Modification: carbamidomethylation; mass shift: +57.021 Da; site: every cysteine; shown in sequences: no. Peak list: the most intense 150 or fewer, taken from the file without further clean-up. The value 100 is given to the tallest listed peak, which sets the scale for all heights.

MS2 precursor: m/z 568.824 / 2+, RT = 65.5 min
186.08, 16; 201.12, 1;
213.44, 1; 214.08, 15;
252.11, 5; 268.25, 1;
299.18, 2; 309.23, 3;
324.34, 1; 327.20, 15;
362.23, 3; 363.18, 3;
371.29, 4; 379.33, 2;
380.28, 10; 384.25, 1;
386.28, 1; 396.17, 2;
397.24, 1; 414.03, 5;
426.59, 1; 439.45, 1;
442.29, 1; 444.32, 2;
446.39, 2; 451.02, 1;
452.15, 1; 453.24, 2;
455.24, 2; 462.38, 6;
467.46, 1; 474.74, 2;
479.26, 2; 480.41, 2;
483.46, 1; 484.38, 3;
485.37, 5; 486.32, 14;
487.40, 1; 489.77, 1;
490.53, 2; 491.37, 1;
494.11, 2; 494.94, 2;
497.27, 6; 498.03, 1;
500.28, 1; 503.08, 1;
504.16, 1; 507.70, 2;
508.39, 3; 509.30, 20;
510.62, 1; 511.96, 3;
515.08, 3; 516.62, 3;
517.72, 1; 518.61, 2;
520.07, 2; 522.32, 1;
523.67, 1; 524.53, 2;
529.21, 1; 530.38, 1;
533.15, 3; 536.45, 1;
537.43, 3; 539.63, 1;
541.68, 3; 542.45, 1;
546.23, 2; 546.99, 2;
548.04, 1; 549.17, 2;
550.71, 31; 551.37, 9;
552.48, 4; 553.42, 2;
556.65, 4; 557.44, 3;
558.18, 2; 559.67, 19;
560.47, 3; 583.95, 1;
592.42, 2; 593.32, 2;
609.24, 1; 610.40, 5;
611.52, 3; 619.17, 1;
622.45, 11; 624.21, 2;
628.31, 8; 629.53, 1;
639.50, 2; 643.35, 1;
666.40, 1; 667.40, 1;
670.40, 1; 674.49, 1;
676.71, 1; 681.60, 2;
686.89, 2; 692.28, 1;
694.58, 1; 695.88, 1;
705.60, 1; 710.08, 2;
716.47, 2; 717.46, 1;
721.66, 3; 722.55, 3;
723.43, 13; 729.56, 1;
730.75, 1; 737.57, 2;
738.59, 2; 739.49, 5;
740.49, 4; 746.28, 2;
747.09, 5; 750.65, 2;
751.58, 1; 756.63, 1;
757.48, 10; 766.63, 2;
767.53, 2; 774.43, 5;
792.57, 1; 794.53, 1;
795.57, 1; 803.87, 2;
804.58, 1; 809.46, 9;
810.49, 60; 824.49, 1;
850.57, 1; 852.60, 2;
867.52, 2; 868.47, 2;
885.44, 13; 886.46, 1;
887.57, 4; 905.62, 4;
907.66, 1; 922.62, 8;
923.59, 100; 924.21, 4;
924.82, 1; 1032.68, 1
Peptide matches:
#1 NVLSTLEQPK(+8) 0.99
Modified residues: a heavy SILAC label on K10; Elemental formula: C43[13C]6H85N11[15N]2O17; Theoretical neutral mass: 1135.6328 Da; Matched intensity: 54%; Cleavages seen: 8 of 9; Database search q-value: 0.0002; Protein: Large ribosomal subunit protein uL4 (rplD, A6QJ91); Taxon: Staphylococcus aureus
Fragment ions: y(2) at 252.11, y(3) at 380.28, y(4) at 509.30, y(5) at 622.45, y(6) at 723.43, y(7) at 810.49, y(8) at 923.59, y(8)++ at 462.38, y(9)++ at 511.96, b(2) at 214.08, b(3) at 327.20, b(6) at 628.31, b(7) at 757.48, b(8) at 885.44, y(8)-H2O at 905.62, b(3)-H2O at 309.23, b(5)-H2O at 497.27, b(6)-H2O at 610.40, b(7)-H2O at 739.49, a(2) at 186.08, precursor-H2O++ at 559.67, b(6)-H2O isotope at 611.52, b(8) isotope at 886.46

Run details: This one is from Staphylococcus aureus subsp. aureus str. Newman. Proteins were cut into peptides with trypsin. Fragmentation type: CID. Fragment m/z values are accurate only to about 0.5.